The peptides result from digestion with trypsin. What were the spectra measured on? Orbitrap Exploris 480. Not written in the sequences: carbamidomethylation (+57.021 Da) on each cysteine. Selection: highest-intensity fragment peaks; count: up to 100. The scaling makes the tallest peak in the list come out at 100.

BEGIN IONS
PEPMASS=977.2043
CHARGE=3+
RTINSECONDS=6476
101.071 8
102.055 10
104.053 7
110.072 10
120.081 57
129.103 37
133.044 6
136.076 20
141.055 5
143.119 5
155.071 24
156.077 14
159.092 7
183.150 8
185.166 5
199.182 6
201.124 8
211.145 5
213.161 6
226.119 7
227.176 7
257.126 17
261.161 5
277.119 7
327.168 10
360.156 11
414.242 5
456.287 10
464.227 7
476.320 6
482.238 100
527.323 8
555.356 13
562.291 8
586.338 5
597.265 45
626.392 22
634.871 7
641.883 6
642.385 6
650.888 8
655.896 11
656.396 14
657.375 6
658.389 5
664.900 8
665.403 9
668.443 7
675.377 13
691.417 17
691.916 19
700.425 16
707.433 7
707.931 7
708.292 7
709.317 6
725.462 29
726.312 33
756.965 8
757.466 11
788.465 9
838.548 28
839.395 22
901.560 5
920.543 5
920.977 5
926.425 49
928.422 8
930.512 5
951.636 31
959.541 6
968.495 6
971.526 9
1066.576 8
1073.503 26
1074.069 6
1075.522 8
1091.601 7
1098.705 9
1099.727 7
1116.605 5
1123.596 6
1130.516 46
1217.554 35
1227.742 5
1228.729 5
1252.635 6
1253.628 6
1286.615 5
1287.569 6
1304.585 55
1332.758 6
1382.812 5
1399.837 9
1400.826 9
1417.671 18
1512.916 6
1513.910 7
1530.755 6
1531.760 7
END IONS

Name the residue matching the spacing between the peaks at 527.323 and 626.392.
Spacing 99.069 -> valine (V), residue mass 99.068.

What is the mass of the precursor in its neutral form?
A neutral mass of 2928.591 Da follows from (m/z − 1.00728) × 3.

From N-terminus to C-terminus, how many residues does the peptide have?
Length: 27 residues.

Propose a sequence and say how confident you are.
1. AVKDLVVLLFETALLSSGFSLEDPQTH - 99%

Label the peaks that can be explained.
- Q immonium, 101.07
- E immonium, 102.06
- H immonium, 110.07
- F immonium, 120.08
- a2, 143.12
- y1, 156.08
- int. LV-CO, 185.17
- int. LL-CO, 199.18
- int. LS, 201.12
- int. LV, 213.16
- int. PQ, 226.12
- int. LL, 227.18
- y2, 257.13
- int. LF, 261.16
- int. FE, 277.12
- int. PQT, 327.17
- b4, 414.24
- int. VKDL, 456.29
- y4-H2O, 464.23
- b9²⁺, 476.32
- y4, 482.24
- b5, 527.32
- y5, 597.27
- b6, 626.39
- b12-H2O²⁺, 655.90
- b12-NH3²⁺, 656.40
- b12²⁺, 664.90
- b12²⁺+i, 665.40
- b13-H2O²⁺, 691.42
- b13-NH3²⁺, 691.92
- b13²⁺, 700.43
- y6-H2O, 708.29
- b7, 725.46
- y6, 726.31
- b14²⁺, 756.97
- b14²⁺+i, 757.47
- b8, 838.55
- y7, 839.40
- b18-NH3²⁺, 920.54
- y8, 926.43
- b9, 951.64
- parent-NH3³⁺, 971.53
- y9, 1073.50
- b10, 1098.71
- y10, 1130.52
- y11, 1217.55
- b11, 1227.74
- y12-NH3, 1287.57
- y12, 1304.59
- b13-NH3, 1382.81
- b13, 1399.84
- y13, 1417.67
- b14, 1512.92
- b14+i, 1513.91
- y14, 1530.76
- y14+i, 1531.76